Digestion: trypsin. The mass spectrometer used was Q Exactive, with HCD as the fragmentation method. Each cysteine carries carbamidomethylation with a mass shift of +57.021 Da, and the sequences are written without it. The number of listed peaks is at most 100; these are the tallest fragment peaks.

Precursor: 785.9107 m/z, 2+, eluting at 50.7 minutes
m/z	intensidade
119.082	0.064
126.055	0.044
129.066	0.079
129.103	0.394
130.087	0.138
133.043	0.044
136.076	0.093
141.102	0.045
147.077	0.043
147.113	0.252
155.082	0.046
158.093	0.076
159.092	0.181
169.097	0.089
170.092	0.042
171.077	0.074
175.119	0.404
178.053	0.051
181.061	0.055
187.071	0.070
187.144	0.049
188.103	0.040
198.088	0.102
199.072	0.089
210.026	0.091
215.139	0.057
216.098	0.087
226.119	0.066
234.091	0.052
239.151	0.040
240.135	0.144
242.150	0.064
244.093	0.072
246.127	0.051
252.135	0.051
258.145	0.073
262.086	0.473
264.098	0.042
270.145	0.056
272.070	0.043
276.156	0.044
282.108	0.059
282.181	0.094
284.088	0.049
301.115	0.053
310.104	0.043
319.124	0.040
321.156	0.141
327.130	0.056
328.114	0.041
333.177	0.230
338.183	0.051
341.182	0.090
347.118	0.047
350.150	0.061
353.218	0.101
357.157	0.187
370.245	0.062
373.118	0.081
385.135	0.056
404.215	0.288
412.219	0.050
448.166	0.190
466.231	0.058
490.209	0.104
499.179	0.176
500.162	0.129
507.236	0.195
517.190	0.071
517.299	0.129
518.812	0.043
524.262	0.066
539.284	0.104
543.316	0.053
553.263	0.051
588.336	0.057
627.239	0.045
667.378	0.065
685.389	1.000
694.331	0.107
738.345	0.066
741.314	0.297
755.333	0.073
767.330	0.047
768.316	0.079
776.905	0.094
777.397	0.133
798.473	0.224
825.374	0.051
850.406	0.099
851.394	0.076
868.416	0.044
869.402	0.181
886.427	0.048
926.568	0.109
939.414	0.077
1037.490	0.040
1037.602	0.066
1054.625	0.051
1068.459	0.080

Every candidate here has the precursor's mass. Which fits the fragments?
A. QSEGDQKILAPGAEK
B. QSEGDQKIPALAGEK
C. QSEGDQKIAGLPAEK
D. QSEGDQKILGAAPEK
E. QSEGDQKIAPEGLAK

B
The b and y ions that match come to 10 for A, 13 for B, 9 for C, 9 for D and 9 for E.

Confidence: 0.99
Assigned peaks:
y7: 685.389
y1-H2O: 129.103
y4: 404.215
y1: 147.113
y3: 333.177
y8: 798.473
b8-NH3: 869.402
b5-H2O: 499.179
y1-NH3: 130.087
precursor-NH3++: 777.397
b5-NH3: 500.162
y5: 517.299
y9: 926.568
PALAGE internal: 539.284
b2-H2O: 198.088
PALA internal: 353.218
precursor-H2O++: 776.905
IPA internal: 282.181
PA internal: 169.097
b2-NH3: 199.072
b2: 216.098
AG internal: 129.066
y2-H2O: 258.145
b7-H2O: 755.333
DQ internal: 244.093
b5: 517.190
EG internal: 187.071
y10-NH3: 1037.602
y7-H2O: 667.378
LAG internal: 242.150
QKI internal: 370.245
y6: 588.336
b3-H2O: 327.130
b4-NH3: 385.135
GDQ internal: 301.115
y10: 1054.625
b8: 886.427
b6-H2O: 627.239
PA-CO internal: 141.102
y2: 276.156
b8-H2O: 868.416
y10-H2O++: 518.812
b3-NH3: 328.114
a2: 188.103
b10-NH3: 1037.490